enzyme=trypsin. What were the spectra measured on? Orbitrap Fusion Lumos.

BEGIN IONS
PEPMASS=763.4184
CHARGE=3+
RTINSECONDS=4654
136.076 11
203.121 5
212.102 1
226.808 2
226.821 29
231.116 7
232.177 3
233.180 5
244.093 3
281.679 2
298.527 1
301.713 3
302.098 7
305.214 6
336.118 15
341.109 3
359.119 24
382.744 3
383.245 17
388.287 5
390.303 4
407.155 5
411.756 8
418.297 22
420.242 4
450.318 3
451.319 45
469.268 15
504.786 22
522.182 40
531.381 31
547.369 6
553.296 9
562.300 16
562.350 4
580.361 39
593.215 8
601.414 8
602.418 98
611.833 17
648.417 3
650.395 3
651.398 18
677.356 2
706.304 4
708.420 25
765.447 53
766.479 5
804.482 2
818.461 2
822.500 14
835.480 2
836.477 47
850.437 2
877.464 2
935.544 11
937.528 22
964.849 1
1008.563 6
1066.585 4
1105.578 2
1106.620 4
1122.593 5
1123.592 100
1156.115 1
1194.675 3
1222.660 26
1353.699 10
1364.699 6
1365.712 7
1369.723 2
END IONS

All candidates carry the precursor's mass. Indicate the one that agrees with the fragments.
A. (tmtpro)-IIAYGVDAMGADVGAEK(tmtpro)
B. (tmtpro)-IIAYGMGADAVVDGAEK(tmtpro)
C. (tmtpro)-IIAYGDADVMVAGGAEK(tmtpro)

Choice C, (tmtpro)-IIAYGDADVMVAGGAEK(tmtpro). Tally of matched b and y ions: 8 for A, 8 for B and 17 for C.

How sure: confident
Peak identities: 136.076: immonium Y | 203.121: int. VM-CO | 231.116: int. VM | 244.093: int. GDA | 281.679: y2-H2O++ | 302.098: int. DAD | 305.214: whole tag | 336.118: int. YGD | 359.119: int. GDAD | 390.303: a1 | 407.155: int. AYGD | 418.297: b1 | 451.319: y1 | 531.381: b2 | 562.350: y2-H2O | 580.361: y2 | 602.418: b3 | 651.398: y3 | 708.420: y4 | 765.447: y5 | 818.461: y6-H2O | 822.500: b5 | 836.477: y6 | 935.544: y7 | 937.528: b6 | 1008.563: b7 | 1066.585: y8 | 1105.578: b8-H2O | 1123.592: b8 | 1222.660: b9 | 1353.699: b10